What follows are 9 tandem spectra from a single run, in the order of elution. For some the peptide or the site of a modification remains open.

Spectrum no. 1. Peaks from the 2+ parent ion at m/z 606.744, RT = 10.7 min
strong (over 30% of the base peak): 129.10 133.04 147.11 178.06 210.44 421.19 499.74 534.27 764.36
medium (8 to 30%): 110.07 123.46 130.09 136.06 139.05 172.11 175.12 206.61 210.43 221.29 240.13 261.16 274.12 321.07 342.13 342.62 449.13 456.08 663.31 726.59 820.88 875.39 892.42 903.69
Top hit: none found

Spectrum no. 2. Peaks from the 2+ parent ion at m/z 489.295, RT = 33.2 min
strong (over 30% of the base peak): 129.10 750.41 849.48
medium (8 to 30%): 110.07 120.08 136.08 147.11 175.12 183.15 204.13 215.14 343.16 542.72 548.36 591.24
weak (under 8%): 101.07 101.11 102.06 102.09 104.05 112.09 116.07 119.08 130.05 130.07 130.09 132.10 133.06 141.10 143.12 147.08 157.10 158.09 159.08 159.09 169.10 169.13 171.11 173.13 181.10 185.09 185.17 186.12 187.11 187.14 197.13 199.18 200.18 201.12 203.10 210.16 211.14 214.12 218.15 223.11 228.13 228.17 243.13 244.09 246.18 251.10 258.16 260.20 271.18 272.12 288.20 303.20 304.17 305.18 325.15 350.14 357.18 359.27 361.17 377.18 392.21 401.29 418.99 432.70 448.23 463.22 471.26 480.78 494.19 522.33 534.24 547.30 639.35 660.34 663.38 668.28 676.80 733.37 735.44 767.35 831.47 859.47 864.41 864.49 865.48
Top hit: KVSDFLIR, near certain
Matched intensity: 35%
From protein: Uncharacterized protein LOC116297746 (LOC116297746, A0A6P8I265)
Cleavage: one end was not made by the enzyme
Marked peaks:
  101.11 a_1
  112.09 immonium R-NH3
  120.08 immonium F
  158.09 y_1-NH3
  175.12 y_1
  200.18 a_2
  210.16 b_2-H2O
  211.14 b_2-NH3
  228.17 b_2
  271.18 y_2-NH3
  288.20 y_2
  350.14 internal-SDF
  401.29 y_3
  463.22 internal-SDFL
  480.78 prec-NH3(2+)
  548.36 y_4
  663.38 y_5
  750.41 y_6
  831.47 y_7-H2O
  849.48 y_7

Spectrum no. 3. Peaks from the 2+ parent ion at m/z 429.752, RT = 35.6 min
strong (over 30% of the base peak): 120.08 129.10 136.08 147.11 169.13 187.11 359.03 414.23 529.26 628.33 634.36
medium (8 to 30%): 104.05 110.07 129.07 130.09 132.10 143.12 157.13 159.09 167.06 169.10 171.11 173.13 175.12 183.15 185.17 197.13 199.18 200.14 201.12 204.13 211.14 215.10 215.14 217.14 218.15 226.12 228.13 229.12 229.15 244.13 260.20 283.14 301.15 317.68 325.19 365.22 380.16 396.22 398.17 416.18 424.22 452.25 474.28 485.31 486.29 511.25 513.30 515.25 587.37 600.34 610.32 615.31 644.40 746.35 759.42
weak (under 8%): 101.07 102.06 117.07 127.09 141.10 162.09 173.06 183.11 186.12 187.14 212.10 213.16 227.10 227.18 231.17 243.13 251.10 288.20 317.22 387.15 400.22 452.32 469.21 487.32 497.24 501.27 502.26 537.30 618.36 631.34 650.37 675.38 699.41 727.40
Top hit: VDGDKIVL, very likely
Matched intensity: 15%
From protein: Protein disulfide-isomerase (LOC116295368, A0A6P8I2E5)
Cleavage: one end was not made by the enzyme
Marked peaks:
  132.10 y_1
  187.11 a_2
  213.16 y_2-H2O
  215.10 b_2
  231.17 y_2
  244.13 a_3
  387.15 b_4
  497.24 b_5-H2O
  515.25 b_5
  587.37 y_5
  600.34 a_6
  610.32 b_6-H2O
  628.33 b_6
  644.40 y_6
  727.40 b_7
  759.42 y_7

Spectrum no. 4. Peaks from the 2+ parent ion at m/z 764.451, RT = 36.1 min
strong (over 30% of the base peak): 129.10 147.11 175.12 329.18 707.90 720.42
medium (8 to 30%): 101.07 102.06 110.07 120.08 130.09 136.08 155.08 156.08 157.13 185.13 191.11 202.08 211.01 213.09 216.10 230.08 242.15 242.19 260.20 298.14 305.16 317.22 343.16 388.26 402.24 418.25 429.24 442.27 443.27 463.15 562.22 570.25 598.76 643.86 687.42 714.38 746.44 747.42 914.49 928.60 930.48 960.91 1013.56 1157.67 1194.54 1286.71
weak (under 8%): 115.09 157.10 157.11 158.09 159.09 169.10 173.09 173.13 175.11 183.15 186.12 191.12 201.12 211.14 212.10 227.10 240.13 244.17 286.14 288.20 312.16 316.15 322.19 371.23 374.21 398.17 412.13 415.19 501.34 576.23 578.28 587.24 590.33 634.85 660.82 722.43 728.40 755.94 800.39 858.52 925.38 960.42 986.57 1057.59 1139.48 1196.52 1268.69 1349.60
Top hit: VK[Methyl]ENDKLWIAGIK, likely
Marked peaks:
  102.06 immonium E
  129.10 y_1-H2O
  130.09 y_1-NH3
  147.11 y_1
  159.09 immonium W
  242.19 b_2
  260.20 y_2
  317.22 y_3
  371.23 b_3
  388.26 y_4
  501.34 y_5
  634.85 b_11(2+)
  643.86 y_11(2+)
  687.42 y_6
  728.40 b_6
  755.94 prec-NH3(2+)
  928.60 y_8
  1157.67 y_10
  1268.69 b_11
  1286.71 y_11

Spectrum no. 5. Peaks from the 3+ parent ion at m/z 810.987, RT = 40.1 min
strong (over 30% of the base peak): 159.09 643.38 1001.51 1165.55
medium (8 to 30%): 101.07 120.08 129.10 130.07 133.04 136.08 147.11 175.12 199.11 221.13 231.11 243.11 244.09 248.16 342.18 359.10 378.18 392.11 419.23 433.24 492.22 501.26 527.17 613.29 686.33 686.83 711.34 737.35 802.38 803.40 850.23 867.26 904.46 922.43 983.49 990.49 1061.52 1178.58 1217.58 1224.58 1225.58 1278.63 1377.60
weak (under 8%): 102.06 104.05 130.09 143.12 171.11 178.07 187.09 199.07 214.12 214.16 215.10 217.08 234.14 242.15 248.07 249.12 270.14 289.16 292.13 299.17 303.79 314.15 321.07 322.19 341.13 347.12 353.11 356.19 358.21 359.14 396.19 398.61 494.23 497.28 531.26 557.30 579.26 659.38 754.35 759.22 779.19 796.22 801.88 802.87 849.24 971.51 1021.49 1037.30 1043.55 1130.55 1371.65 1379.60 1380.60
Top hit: C[Carbamidomethyl]C[Carbamidomethyl]SNGC[Carbamidomethyl]GAWC[Carbamidomethyl]SEPTC[Carbamidomethyl]PLGQTK isolated at M+1, near certain
Matched intensity: 44%
From protein: Uncharacterized protein LOC116299336 (LOC116299336, A0A6P8I9C2)
Marked peaks:
  101.07 immonium Q
  102.06 immonium E
  129.10 y_1-H2O
  130.09 y_1-NH3
  133.04 a_1
  147.11 y_1
  159.09 immonium W
  248.16 y_2
  299.17 internal-LGQ
  321.07 b_2
  322.19 y_6(2+)
  341.13 internal-PTC[Carbamidomethyl]-H2O
  358.21 y_3-H2O
  359.14 internal-PTC[Carbamidomethyl]
  433.24 y_4
  501.26 y_9(2+)
  643.38 y_6
  779.19 b_7-NH3
  796.22 b_7
  803.40 y_7
  849.24 b_8-H2O
  850.23 b_8-NH3
  867.26 b_8
  904.46 y_8
  983.49 y_9-H2O
  1001.51 y_9
  1130.55 y_10
  1217.58 y_11

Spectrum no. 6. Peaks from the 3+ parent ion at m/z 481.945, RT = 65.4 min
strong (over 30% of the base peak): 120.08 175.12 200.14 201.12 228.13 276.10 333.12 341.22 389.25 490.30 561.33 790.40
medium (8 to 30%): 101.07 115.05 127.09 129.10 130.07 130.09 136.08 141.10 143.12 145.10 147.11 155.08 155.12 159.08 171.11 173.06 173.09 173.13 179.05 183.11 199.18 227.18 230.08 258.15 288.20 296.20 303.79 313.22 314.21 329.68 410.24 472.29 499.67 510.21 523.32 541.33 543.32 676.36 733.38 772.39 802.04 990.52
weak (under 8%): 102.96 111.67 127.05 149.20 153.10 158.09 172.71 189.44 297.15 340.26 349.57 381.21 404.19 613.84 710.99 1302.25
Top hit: NLLLSLGGDATTLR, near certain
Matched intensity: 67%
From protein: EGF and laminin G domain-containing protein-like (LOC116295432, A0A6P8HRT5)
Cleavage: one end was not made by the enzyme
Marked peaks:
  115.05 internal-GG
  143.12 internal-LG-CO
  145.10 internal-AT-CO
  155.08 internal-AT-H2O
  158.09 y_1-NH3
  171.11 internal-LG
  173.06 internal-GD
  173.09 internal-AT
  173.13 internal-LS-CO
  175.12 y_1
  183.11 internal-LS-H2O
  199.18 internal-LL-CO
  200.14 a_2
  201.12 internal-LS
  227.18 internal-LL
  228.13 b_2
  230.08 internal-GGD
  258.15 internal-SLG
  288.20 y_2
  296.20 internal-LLS-H2O
  313.22 a_3
  314.21 internal-LLS
  329.68 y_6-H2O(2+)
  341.22 b_3
  389.25 y_3
  472.29 y_4-H2O
  490.30 y_4
  523.32 b_5-H2O
  541.33 b_5
  543.32 y_5-H2O
  561.33 y_5
  676.36 y_6
  733.38 y_7
  772.39 y_8-H2O
  790.40 y_8
  990.52 y_10

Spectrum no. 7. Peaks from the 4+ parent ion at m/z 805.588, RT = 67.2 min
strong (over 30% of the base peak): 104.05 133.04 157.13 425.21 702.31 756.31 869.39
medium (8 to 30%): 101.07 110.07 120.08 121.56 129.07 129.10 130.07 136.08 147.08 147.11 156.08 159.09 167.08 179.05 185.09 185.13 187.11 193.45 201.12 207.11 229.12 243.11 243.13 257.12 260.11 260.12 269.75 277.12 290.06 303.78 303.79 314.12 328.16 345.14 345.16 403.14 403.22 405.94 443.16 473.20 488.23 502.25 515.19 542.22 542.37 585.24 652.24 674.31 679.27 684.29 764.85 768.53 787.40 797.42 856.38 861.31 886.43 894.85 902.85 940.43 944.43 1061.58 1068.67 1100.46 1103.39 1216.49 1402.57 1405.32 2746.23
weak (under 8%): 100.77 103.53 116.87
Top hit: AIPPYDTQPGMNDWC[Carbamidomethyl]NQMC[Carbamidomethyl]ALGNC[Carbamidomethyl]PATH, very likely
Matched intensity: 52%
From protein: Acidic mammalian chitinase-like (LOC116307680, A0A6P8J1N3)
Cleavage: one end was not made by the enzyme
Marked peaks:
  101.07 immonium Q
  104.05 immonium M
  110.07 immonium H
  129.07 y_2(2+)
  133.04 immonium C(cam)
  136.08 immonium Y
  156.08 y_1
  157.13 a_2
  159.09 immonium W
  185.13 b_2
  257.12 y_2
  328.16 y_3
  345.14 internal-DTQ
  345.16 internal-C[Carbamidomethyl]AL
  403.14 internal-C[Carbamidomethyl]NQ
  425.21 y_4
  473.20 internal-PPYD
  515.19 internal-PGMND
  542.22 y_10-NH3(2+)
  585.24 y_5
  702.31 internal-PPYDTQ
  756.31 y_7
  869.39 y_8
  886.43 b_8
  940.43 y_9
  1100.46 y_10

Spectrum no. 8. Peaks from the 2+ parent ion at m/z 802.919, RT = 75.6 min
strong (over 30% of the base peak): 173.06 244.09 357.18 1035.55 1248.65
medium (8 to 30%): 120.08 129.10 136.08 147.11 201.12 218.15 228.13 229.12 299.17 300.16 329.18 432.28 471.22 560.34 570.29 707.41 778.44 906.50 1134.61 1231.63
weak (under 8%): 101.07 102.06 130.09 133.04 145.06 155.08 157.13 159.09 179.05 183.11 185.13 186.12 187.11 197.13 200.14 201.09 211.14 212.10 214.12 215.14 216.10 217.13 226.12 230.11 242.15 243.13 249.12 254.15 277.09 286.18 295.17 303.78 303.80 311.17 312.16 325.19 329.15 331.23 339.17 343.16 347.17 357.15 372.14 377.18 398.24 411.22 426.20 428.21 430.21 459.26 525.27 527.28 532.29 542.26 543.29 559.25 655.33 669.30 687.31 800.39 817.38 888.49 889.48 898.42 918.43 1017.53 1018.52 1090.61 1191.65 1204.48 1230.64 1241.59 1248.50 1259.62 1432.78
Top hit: [Carbamyl]-EAINVEQAFQTIAK, very likely
Matched intensity: 80%
From protein: Ras-related protein Rab-7a (LOC116301417, A0A6P8IIF8)
Marked peaks:
  101.07 immonium Q
  102.06 immonium E
  120.08 immonium F
  129.10 y_1-H2O
  130.09 y_1-NH3
  145.06 a_1
  147.11 y_1
  157.13 internal-AI-CO
  173.06 b_1
  185.13 internal-AI
  186.12 internal-NV-CO
  197.13 internal-TI-H2O
  200.14 y_2-H2O
  201.12 y_2-NH3
  212.10 internal-QT-H2O
  214.12 internal-NV
  215.14 internal-TI
  216.10 a_2
  218.15 y_2
  228.13 internal-IN
  229.12 internal-VE
  230.11 internal-QT
  244.09 b_2
  286.18 internal-TIA
  299.17 internal-AIN
  329.15 internal-EQA
  329.18 a_3
  331.23 y_3
  339.17 b_3-H2O
  343.16 internal-NVE
  347.17 internal-QAF
  357.18 b_3
  377.18 internal-FQT
  398.24 internal-AINV
  428.21 internal-VEQA
  432.28 y_4
  471.22 b_4
  560.34 y_5
  570.29 b_5
  707.41 y_6
  778.44 y_7
  888.49 y_8-H2O
  889.48 y_8-NH3
  898.42 b_8
  906.50 y_8
  1017.53 y_9-H2O
  1018.52 y_9-NH3
  1035.55 y_9
  1134.61 y_10
  1231.63 y_11-NH3
  1248.65 y_11
  1432.78 y_13

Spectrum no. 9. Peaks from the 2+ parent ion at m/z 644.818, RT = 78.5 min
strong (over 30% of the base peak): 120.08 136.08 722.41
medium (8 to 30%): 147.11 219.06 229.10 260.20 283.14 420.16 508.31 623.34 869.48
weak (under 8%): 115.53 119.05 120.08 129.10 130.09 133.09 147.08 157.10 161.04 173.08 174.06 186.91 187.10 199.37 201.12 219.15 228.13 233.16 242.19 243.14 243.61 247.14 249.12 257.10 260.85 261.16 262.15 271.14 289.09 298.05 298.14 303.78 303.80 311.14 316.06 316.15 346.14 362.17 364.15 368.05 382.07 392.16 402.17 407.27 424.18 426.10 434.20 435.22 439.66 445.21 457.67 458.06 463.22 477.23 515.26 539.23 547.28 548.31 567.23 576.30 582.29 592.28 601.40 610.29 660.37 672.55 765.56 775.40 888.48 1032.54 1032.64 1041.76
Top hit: C[Pyro-carbamidomethyl]IYFVDTFLK, likely
Marked peaks:
  120.08 immonium F
  129.10 y_1-H2O
  130.09 y_1-NH3
  136.08 immonium Y
  147.11 y_1
  219.15 internal-FV-CO
  229.10 a_2
  233.16 internal-FL-CO
  242.19 y_2-H2O
  247.14 internal-FV
  249.12 internal-TF
  257.10 b_2
  260.20 y_2
  261.16 internal-FL
  283.14 internal-YF-CO
  298.14 internal-VDT-H2O
  311.14 internal-YF
  316.15 internal-VDT
  346.14 internal-DTF-H2O
  362.17 internal-FVD
  364.15 internal-DTF
  392.16 a_3
  407.27 y_3
  420.16 b_3
  463.22 internal-FVDT
  477.23 internal-DTFL
  508.31 y_4
  539.23 a_4
  567.23 b_4
  623.34 y_5
  722.41 y_6
  869.48 y_7
  1032.54 y_8

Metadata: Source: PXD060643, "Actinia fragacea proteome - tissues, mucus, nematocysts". This one is from Actinia fragacea. The sample: extract: SDT buffer protein extract, trypsin digest. Peptides were generated by digestion with trypsin. Run on Q Exactive HF, fragmented with HCD.